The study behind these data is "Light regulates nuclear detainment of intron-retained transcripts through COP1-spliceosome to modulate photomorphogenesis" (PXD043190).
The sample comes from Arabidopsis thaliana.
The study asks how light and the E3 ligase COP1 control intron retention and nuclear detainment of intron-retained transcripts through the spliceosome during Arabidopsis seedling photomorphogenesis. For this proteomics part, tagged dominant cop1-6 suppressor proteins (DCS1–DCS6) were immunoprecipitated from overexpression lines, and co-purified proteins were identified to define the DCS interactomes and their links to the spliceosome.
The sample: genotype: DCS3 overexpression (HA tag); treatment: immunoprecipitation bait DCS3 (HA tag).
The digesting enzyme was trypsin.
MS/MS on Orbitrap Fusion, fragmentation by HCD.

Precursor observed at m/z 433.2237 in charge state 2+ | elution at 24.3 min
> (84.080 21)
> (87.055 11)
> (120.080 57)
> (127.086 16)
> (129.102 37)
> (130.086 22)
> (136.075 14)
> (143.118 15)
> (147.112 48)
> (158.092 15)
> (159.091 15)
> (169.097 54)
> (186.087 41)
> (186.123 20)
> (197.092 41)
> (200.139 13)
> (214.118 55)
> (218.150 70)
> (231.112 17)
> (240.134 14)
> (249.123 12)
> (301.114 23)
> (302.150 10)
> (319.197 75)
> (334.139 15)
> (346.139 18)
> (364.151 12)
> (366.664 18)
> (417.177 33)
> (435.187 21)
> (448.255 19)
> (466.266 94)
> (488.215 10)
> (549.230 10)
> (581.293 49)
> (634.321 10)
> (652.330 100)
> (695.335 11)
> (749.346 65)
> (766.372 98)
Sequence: VNADFTAK (0.99)
Chemical formula: C38H60N10O13 | Theoretical neutral mass: 864.4341 Da | Error: -1.5 ppm | Order not shown by the fragments: none
Identified fragments:
m/z 652.33: y6
m/z 766.37: y7
m/z 466.27: y4
m/z 319.20: y3
m/z 218.15: y2
m/z 749.35: y7-NH3
m/z 120.08: immonium F
m/z 214.12: b2
m/z 581.29: y5
m/z 147.11: y1
m/z 186.09: NA internal
m/z 197.09: b2-NH3
m/z 129.10: y1-H2O
m/z 301.11: NAD internal
m/z 130.09: y1-NH3
m/z 84.08: immonium K-NH3
m/z 435.19: ADFT internal
m/z 186.12: a2
m/z 448.26: y4-H2O
m/z 346.14: DFT-H2O internal
m/z 231.11: FT-H2O internal
m/z 334.14: ADF internal
m/z 158.09: NA-CO internal
m/z 200.14: y2-H2O
m/z 364.15: DFT internal
m/z 249.12: FT internal
m/z 87.06: immonium N
m/z 634.32: y6-H2O